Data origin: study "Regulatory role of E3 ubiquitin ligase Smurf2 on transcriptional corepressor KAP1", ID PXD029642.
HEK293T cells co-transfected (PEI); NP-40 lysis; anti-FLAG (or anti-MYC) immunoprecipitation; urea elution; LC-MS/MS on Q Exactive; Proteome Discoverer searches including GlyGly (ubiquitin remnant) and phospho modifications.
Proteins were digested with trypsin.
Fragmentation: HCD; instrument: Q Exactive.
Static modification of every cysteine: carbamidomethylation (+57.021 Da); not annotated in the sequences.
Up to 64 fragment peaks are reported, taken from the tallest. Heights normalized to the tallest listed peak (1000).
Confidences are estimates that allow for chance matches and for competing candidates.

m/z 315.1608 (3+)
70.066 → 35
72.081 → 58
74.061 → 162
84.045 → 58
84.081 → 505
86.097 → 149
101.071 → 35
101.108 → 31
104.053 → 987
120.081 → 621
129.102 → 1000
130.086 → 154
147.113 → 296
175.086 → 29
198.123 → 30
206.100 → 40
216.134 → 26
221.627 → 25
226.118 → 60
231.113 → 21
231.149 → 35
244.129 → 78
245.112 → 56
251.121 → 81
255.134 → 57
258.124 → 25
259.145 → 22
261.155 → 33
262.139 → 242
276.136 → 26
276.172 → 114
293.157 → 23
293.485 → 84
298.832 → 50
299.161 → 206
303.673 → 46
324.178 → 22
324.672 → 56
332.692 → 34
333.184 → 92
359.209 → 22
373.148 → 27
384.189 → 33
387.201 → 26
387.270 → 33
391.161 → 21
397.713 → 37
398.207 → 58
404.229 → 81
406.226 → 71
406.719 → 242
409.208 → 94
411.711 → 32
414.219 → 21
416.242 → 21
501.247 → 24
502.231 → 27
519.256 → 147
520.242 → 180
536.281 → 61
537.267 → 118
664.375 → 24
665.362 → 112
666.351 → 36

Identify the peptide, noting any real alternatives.
MFKQFN[+0.9840]K
Estimated confidence: 99%
Could also be: none in contention

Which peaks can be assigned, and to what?
74.06 is y1^2+ | 84.05 is imm. Q-17 | 84.08 is imm. K-17 | 101.07 is imm. Q | 101.11 is imm. K | 104.05 is imm. M | 120.08 is imm. F | 129.10 is y1-18 | 130.09 is y1-17 | 147.11 is y1 | 244.13 is y2-18 | 245.11 is y2-17 | 251.12 is a2 | 262.14 is y2 | 276.14 is QF internal | 276.17 is FK internal | 324.67 is y5-17^2+ | 333.18 is y5^2+ | 391.16 is QFN[+0.9840] internal | 398.21 is y6-17^2+ | 404.23 is FKQ internal | 406.72 is y6^2+ | 409.21 is y3 | 519.26 is y4-18 | 520.24 is y4-17 | 537.27 is y4 | 665.36 is y5

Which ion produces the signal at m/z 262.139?
The m/z 262.139 peak is y2, meaning the last 2 residues (NK), charge 1+.

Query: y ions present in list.
y1, y2, y3, y4, y5 and y6.